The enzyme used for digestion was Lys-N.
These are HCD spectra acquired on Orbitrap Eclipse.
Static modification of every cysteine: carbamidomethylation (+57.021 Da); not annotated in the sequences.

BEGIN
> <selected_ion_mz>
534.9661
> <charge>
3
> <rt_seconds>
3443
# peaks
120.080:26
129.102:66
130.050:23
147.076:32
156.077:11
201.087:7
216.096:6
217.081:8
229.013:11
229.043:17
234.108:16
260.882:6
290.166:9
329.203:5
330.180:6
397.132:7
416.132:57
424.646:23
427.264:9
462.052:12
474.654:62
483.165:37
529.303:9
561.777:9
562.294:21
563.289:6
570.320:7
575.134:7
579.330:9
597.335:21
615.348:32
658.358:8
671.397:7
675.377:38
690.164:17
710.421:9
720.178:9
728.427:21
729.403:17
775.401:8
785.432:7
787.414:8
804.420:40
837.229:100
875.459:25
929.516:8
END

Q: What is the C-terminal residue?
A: Glutamine (Q)

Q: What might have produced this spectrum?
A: KNLATSLAELRTASQ - 99%

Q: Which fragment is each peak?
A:
804.420 → y7
675.377 → y6
615.348 → b6
147.076 → y1
875.459 → y8
130.050 → y1-NH3
562.294 → y5
728.427 → b7
597.335 → b6-H2O
234.108 → y2
710.421 → b7-H2O
427.264 → b4
658.358 → y6-NH3
217.081 → y2-NH3
216.096 → y2-H2O

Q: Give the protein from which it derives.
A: Talin-2 (TLN2, Q9Y4G6), residues 1027 to 1041.

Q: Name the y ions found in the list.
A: y1, y2, y5, y6, y7 and y8.

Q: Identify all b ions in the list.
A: b4, b6 and b7.

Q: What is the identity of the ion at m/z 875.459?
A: You are looking at y8 at m/z 875.459, which corresponds to the last 8 residues (AELRTASQ), charge 1+.